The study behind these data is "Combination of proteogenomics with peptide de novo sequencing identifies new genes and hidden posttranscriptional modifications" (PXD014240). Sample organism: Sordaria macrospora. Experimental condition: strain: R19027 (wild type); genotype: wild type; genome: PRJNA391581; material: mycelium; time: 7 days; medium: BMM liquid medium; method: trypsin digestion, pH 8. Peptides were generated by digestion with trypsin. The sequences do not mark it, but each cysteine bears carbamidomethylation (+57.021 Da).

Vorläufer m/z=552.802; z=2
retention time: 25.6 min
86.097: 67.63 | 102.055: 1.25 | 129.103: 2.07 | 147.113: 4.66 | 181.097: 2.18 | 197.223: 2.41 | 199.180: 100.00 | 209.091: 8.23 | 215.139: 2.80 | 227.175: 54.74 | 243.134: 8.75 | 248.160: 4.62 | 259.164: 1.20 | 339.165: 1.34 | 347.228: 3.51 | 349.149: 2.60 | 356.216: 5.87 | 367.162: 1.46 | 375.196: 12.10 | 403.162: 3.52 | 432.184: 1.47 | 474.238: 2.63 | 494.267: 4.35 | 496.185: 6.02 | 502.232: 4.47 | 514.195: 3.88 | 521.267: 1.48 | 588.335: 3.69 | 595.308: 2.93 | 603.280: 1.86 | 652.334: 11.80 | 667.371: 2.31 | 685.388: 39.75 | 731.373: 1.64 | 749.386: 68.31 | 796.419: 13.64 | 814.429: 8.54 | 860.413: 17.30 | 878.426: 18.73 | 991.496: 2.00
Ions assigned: 147.113 y1+; 248.160 y2+; 347.228 y3+; 494.267 y4+; 595.308 y5+; 652.334 y6+; 749.386 y7+; 375.196 y7++; 878.426 y8+; 227.175 b2+; 356.216 b3+; 129.103 y1-H2O+; 588.335 y6-CH4SO+; 685.388 y7-CH4SO+; 731.373 y7-H2O+; 814.429 y8-CH4SO+; 860.413 y8-H2O+; 199.180 a2+; 215.139 internal-IE-CO; 243.134 internal-IE; 403.162 internal-PGTM[+15.9949]; 502.232 internal-PGTM[+15.9949]V; 603.280 internal-PGTM[+15.9949]VT; 86.097 imm. L/I; 102.055 imm. E
Possible identities:
1. IIEPGTM[+15.9949]VTK (0.99)
Modified residues: oxidation on M7
Chemical formula: C48H85N11O16S
Monoisotopic mass: 1103.5896 Da
Matched intensity: 90%
From protein: Proteinase inhibitor I78 (SMACR_03762, A0A8S8ZMD2)
Species: Sordaria macrospora